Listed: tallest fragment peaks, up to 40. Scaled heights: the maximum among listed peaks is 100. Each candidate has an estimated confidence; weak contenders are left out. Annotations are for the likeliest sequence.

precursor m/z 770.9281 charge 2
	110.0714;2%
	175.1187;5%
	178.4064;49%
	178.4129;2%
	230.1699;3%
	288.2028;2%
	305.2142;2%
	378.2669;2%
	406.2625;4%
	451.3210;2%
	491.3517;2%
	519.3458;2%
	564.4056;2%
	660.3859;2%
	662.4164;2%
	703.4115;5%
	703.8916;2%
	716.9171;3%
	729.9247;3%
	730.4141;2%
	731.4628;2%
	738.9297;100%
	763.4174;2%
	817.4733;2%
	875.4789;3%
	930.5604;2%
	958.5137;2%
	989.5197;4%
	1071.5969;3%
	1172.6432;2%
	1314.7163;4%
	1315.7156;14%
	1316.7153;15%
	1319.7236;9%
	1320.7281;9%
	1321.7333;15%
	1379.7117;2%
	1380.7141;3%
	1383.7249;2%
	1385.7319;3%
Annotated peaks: 175.1187 (y1) | 288.2028 (y2) | 305.2142 (tag ion) | 378.2669 (a1) | 406.2625 (b1) | 491.3517 (a2) | 519.3458 (b2) | 660.3859 (y5) | 738.9297 (parent-CH4SO++) | 817.4733 (b5-CH4SO) | 875.4789 (y7) | 930.5604 (b6-CH4SO) | 958.5137 (y8-CH4SO) | 1071.5969 (y9-CH4SO)
Best match: [TMTpro]-TLM[Oxidation]NTIMQLR
P(correct): 90%
Chemical formula: C59[13C]7H118N16[15N]2O19S2; Theoretical neutral mass: 1539.8438 Da; Mass error: -1.4 ppm; Matched intensity: 45%; Cleavages seen: 6 of 9; Measured neutral mass: 1539.842 Da; Order not shown by the fragments: N4-T5, I6-Q8

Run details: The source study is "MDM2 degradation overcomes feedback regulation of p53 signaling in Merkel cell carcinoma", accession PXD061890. The material is from Homo sapiens. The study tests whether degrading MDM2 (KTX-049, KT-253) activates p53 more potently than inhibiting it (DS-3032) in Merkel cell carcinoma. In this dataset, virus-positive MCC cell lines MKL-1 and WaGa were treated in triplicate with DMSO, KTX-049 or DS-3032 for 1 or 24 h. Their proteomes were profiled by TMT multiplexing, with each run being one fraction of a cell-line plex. Proteolytic enzyme: trypsin. Tandem mass spectra were obtained on Orbitrap Fusion Lumos by means of HCD fragmentation.